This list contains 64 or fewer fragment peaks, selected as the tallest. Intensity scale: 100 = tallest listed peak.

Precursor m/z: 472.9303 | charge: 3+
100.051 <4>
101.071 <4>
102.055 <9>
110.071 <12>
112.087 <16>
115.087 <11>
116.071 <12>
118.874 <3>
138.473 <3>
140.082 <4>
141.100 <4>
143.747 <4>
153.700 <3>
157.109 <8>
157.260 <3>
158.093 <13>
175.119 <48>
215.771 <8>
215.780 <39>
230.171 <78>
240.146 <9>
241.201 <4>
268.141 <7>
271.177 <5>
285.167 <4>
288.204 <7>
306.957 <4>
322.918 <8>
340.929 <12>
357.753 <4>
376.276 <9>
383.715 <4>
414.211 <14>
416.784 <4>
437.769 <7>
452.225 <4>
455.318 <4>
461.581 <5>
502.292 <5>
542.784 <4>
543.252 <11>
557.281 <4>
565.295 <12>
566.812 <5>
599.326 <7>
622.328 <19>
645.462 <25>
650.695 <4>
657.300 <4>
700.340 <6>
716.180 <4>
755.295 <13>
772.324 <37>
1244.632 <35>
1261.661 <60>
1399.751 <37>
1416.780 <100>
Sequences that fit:
1. RQEENDK(tmt)LR (confidence 0.99)
PTMs: a TMT 6/10/11-plex tag on K7; Molecular formula: C55[13C]4H102N19[15N]O20; Theoretical neutral mass: 1415.7684 Da; Precursor mass error: +0.5 ppm; Explained intensity: 57%; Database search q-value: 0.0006; Source protein: Spectrin alpha chain, non-erythrocytic 1 (SPTAN1, Q13813); Species: Homo sapiens; Stretches of unproven order: R1-Q2
Peak assignments: 101.071 = imm Q; 102.055 = imm E; 112.087 = imm R-17; 157.109 = y1-18; 158.093 = y1-17; 175.119 = y1; 230.171 = intact tag; 268.141 = b2-17; 271.177 = y2-17; 285.167 = b2; 288.204 = y2; 414.211 = b3; 437.769 = y5^2; 502.292 = y6^2; 543.252 = b4; 565.295 = b7^2; 566.812 = y7^2; 622.328 = y8-17^2; 645.462 = y3; 657.300 = b5; 755.295 = b6-17; 772.324 = b6; 1416.780 = parent

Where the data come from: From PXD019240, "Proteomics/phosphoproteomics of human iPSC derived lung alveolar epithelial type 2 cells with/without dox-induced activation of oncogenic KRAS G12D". Organism: Homo sapiens. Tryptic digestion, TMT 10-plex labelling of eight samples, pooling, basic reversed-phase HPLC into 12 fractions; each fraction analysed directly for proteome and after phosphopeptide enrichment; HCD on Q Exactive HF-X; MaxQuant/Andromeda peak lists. Conditions of this sample: strain: iPSC line with NKX2-1 GFP and SFTPC tdTomato reporters; material: iPSC-derived alveolar epithelial type 2 cells; genotype: doxycycline-inducible KRAS G12D in AAVS1; extract: whole proteome; tmt mix: doxycycline vs vehicle. Digestion enzyme: trypsin. MS/MS acquired on Q Exactive HF-X. The peak lists were processed by MaxQuant, which moves fragments of known charge to their 1+ m/z.